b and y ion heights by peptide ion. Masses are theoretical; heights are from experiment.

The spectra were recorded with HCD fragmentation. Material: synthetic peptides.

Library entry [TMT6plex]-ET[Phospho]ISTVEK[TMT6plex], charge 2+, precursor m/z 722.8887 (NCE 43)
1. 359.213 = 82 <b1>
2. 376.276 = 100 <y1>
3. 505.318 = 53 <y2>
4. 540.227 = 5 <b2>
5. 604.387 = 23 <y3>
6. 705.434 = 16 <y4>
7. 792.466 = 33 <y5>
8. 905.551 = 15 <y6>

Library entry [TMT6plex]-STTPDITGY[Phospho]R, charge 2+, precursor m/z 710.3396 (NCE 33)
1. 175.119 = 26 <y1>
2. 317.202 = 22 <b1>
3. 418.149 = 3 <y2>
4. 418.250 = 20 <b2>
5. 451.194 = 1 <y7^2+>
6. 475.170 = 7 <y3>
7. 519.298 = 44 <b3>
8. 576.218 = 11 <y4>
9. 689.302 = 98 <y5>
10. 731.377 = 100 <b5>
11. 804.329 = 4 <y6>
12. 844.461 = 17 <b6>
13. 901.382 = 37 <y7>
14. 945.509 = 14 <b7>
15. 1002.429 = 9 <y8>
16. 1103.477 = 10 <y9>
17. 1245.560 = 9 <b9>

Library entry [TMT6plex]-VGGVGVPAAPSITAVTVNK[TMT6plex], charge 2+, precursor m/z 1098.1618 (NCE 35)
1. 329.239 = 20 <b1>
2. 376.276 = 21 <y1>
3. 386.260 = 8 <b2>
4. 443.282 = 23 <b3>
5. 490.319 = 28 <y2>
6. 542.350 = 27 <b4>
7. 589.387 = 17 <y3>
8. 599.371 = 95 <b5>
9. 690.435 = 38 <y4>
10. 698.440 = 100 <b6>
11. 749.446 = 2 <y13^2+>
12. 789.503 = 15 <y5>
13. 795.493 = 3 <b7>
14. 860.540 = 13 <y6>
15. 866.530 = 24 <b8>
16. 937.567 = 34 <b9>
17. 961.588 = 17 <y7>
18. 1074.672 = 5 <y8>
19. 1121.652 = 4 <b11>
20. 1161.704 = 4 <y9>
21. 1234.736 = 4 <b12>
22. 1258.757 = 42 <y10>
23. 1329.794 = 11 <y11>
24. 1335.783 = 3 <b13>
25. 1400.831 = 4 <y12>
26. 1406.820 = 4 <b14>
27. 1497.884 = 60 <y13>
28. 1505.889 = 5 <b15>
29. 1596.952 = 2 <y14>
30. 1606.937 = 2 <b16>
31. 1653.974 = 5 <y15>
32. 1867.085 = 4 <y18>

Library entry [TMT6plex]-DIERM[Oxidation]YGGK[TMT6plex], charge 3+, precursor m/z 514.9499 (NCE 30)
1. 217.152 = 2 <y2^2+>
2. 327.195 = 11 <y4^2+>
3. 345.197 = 48 <b1>
4. 372.216 = 75 <b4^2+>
5. 376.276 = 16 <y1>
6. 433.297 = 32 <y2>
7. 445.734 = 23 <b5^2+>
8. 458.281 = 36 <b2>
9. 478.763 = 43 <y6^2+>
10. 490.319 = 100 <y3>
11. 527.265 = 7 <b6^2+>
12. 543.284 = 5 <y7^2+>
13. 555.776 = 5 <b7^2+>
14. 587.324 = 30 <b3>
15. 599.826 = 32 <y8^2+>
16. 653.382 = 34 <y4>
17. 800.417 = 11 <y5>

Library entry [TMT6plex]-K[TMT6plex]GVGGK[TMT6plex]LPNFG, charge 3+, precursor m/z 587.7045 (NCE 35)
1. 223.108 = 24 <y2>
2. 294.218 = 32 <b1^2+>
3. 322.728 = 38 <b2^2+>
4. 337.151 = 12 <y3>
5. 372.263 = 82 <b3^2+>
6. 400.773 = 24 <b4^2+>
7. 429.284 = 9 <b5^2+>
8. 434.203 = 97 <y4>
9. 547.287 = 18 <y5>
10. 559.332 = 15 <y9^2+>
11. 607.913 = 100 <b6^2+>
12. 644.450 = 9 <b2>
13. 664.455 = 97 <b7^2+>
14. 743.518 = 6 <b3>
15. 770.003 = 41 <b9^2+>
16. 961.567 = 12 <y7>
17. 1018.588 = 26 <y8>
18. 1174.678 = 21 <y10>

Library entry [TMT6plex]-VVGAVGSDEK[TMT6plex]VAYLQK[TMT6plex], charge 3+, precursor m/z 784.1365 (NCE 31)
1. 329.239 = 75 <b1>
2. 376.276 = 50 <y1>
3. 428.307 = 50 <b2>
4. 504.334 = 25 <y2>
5. 556.366 = 25 <b4>
6. 654.426 = 25 <y7^2+>
7. 700.911 = 50 <b10^2+>
8. 718.948 = 100 <y8^2+>
9. 750.445 = 50 <b11^2+>
10. 780.482 = 25 <y4>
11. 785.964 = 50 <b12^2+>
12. 848.488 = 25 <y11^2+>
13. 851.519 = 25 <y5>
14. 867.496 = 25 <b13^2+>
15. 914.514 = 25 <b8>
16. 962.051 = 50 <y14^2+>
17. 1011.585 = 50 <y15^2+>

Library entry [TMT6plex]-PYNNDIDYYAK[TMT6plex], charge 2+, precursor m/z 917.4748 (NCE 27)
1. 376.276 = 54 <y1>
2. 447.313 = 39 <y2>
3. 490.286 = 21 <b2>
4. 604.329 = 16 <b3>
5. 610.376 = 21 <y3>
6. 718.372 = 11 <b4>
7. 773.440 = 100 <y4>
8. 833.399 = 65 <b5>
9. 888.466 = 24 <y5>
10. 946.483 = 15 <b6>
11. 1001.551 = 38 <y6>
12. 1061.510 = 69 <b7>
13. 1116.578 = 5 <y7>
14. 1224.573 = 9 <b8>
15. 1230.620 = 6 <y8>
16. 1344.663 = 8 <y9>
17. 1387.637 = 9 <b9>
18. 1458.674 = 9 <b10>
19. 1507.727 = 2 <y10>

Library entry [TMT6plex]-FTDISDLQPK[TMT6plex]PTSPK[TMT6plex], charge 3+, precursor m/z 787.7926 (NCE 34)
1. 376.276 = 12 <y1>
2. 377.239 = 9 <b1>
3. 473.328 = 30 <y2>
4. 478.286 = 3 <b2>
5. 560.361 = 9 <y3>
6. 593.313 = 36 <b3>
7. 606.889 = 100 <y7^2+>
8. 670.919 = 3 <y8^2+>
9. 706.397 = 9 <b4>
10. 727.461 = 33 <y9^2+>
11. 758.461 = 67 <y5>
12. 802.458 = 52 <b10^2+>
13. 828.490 = 9 <y11^2+>
14. 885.032 = 21 <y12^2+>
15. 901.509 = 6 <b12^2+>
16. 908.456 = 48 <b6>
17. 942.546 = 6 <y13^2+>
18. 945.025 = 6 <b13^2+>
19. 993.070 = 12 <y14^2+>
20. 993.551 = 9 <b14^2+>
21. 1021.540 = 12 <b7>
22. 1149.599 = 30 <b8>
23. 1212.772 = 15 <y7>

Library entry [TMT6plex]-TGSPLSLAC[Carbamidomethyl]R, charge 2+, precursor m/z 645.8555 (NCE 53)
1. 175.119 = 68 <y1>
2. 331.218 = 27 <b1>
3. 335.150 = 12 <y2>
4. 388.239 = 32 <b2>
5. 406.187 = 7 <y3>
6. 475.271 = 100 <b3>
7. 519.271 = 4 <y4>
8. 572.324 = 2 <b4>
9. 606.303 = 3 <y5>
10. 685.408 = 14 <b5>
11. 772.440 = 7 <b6>
12. 816.440 = 2 <y7>

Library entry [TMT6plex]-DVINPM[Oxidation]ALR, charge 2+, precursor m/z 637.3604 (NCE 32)
1. 175.119 = 61 <y1>
2. 288.203 = 7 <y2>
3. 345.197 = 55 <b1>
4. 359.240 = 12 <y3>
5. 444.266 = 38 <b2>
6. 557.350 = 42 <b3>
7. 603.328 = 10 <y5>
8. 671.393 = 100 <b4>
9. 717.371 = 7 <y6>
10. 768.445 = 3 <b5>
11. 830.455 = 7 <y7>
12. 915.481 = 6 <b6>
13. 929.524 = 10 <y8>
14. 986.518 = 10 <b7>
15. 1099.602 = 6 <b8>

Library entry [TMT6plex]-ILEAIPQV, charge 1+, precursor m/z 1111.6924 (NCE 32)
1. 343.198 = 9 <y3>
2. 343.254 = 13 <b1>
3. 456.338 = 9 <b2>
4. 585.381 = 35 <b3>
5. 656.418 = 100 <b4>
6. 769.502 = 59 <b5>
7. 994.613 = 1 <b7>

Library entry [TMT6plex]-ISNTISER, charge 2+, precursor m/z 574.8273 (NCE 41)
1. 175.119 = 100 <y1>
2. 304.162 = 5 <y2>
3. 343.254 = 17 <b1>
4. 391.194 = 5 <y3>
5. 430.286 = 7 <b2>
6. 544.329 = 17 <b3>
7. 605.325 = 19 <y5>
8. 645.377 = 37 <b4>
9. 719.368 = 4 <y6>
10. 758.461 = 11 <b5>
11. 806.400 = 22 <y7>
12. 845.493 = 8 <b6>